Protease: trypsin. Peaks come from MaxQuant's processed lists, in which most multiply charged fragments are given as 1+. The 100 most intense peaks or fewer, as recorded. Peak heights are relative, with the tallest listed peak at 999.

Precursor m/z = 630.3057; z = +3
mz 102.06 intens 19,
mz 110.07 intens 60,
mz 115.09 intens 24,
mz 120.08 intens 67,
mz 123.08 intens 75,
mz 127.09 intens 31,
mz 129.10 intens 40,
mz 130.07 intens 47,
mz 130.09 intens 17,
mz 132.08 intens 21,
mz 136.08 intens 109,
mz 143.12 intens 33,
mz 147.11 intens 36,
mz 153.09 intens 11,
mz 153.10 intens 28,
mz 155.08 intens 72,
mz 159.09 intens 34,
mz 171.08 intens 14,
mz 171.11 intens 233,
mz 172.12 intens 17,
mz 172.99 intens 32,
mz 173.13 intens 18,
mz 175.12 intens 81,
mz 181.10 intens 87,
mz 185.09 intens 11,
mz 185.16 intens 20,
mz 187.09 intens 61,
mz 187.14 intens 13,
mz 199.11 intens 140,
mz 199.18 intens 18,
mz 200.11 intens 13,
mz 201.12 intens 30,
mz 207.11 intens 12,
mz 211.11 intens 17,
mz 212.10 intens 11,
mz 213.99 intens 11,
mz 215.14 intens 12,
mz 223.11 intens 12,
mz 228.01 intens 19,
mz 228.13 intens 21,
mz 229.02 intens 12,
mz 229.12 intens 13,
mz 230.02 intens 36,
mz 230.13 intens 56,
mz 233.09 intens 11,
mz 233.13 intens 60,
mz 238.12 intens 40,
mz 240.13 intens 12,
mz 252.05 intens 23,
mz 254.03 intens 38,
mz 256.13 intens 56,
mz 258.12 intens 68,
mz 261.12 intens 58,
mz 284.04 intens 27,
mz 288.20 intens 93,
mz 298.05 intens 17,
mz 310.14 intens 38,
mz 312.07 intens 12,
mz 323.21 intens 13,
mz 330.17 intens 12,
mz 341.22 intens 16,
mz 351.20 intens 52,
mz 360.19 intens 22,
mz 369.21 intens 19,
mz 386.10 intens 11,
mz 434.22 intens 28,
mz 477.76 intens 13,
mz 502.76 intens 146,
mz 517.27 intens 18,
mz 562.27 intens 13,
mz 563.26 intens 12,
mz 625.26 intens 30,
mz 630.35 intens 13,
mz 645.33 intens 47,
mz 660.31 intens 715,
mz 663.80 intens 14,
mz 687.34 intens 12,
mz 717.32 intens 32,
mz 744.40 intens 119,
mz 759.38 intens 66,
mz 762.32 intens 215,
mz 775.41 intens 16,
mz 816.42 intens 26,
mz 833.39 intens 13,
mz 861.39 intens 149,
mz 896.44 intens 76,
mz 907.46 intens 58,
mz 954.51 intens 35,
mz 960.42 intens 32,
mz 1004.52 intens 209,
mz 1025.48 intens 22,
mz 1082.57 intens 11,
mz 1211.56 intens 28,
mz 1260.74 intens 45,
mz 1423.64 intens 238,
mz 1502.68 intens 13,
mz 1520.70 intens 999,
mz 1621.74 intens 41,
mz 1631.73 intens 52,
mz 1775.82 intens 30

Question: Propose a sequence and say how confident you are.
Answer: LGPTPPDWEHVPEVC(cam)R (0.99)

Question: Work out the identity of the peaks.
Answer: y1 at 175.12, y3 at 434.22, y4 at 563.26, y5 at 660.31, y6 at 759.38, y7 at 896.44, y8 at 1025.48, y9 at 1211.56, y10 2+ at 663.80, y11 at 1423.64, y12 at 1520.70, y13 at 1621.74, y15 at 1775.82, b2 at 171.11, b4 at 369.21, y12-H2O at 1502.68, b2-H2O at 153.10, b4-H2O at 351.20, a2 at 143.12, a4 at 341.22, int. GP-CO at 127.09, int. GP at 155.08, int. PT-H2O at 181.10, int. PT at 199.11, int. EV-CO at 201.12, int. EV-H2O at 211.11, int. EV at 229.12, int. GPT-H2O at 238.12, int. GPT at 256.13, int. PPD at 310.14, int. PPDWE at 625.26, int. PPDWEH at 762.32, immonium E at 102.06, immonium H at 110.07, immonium W at 159.09, b2 isotope at 172.12, int. PT isotope at 200.11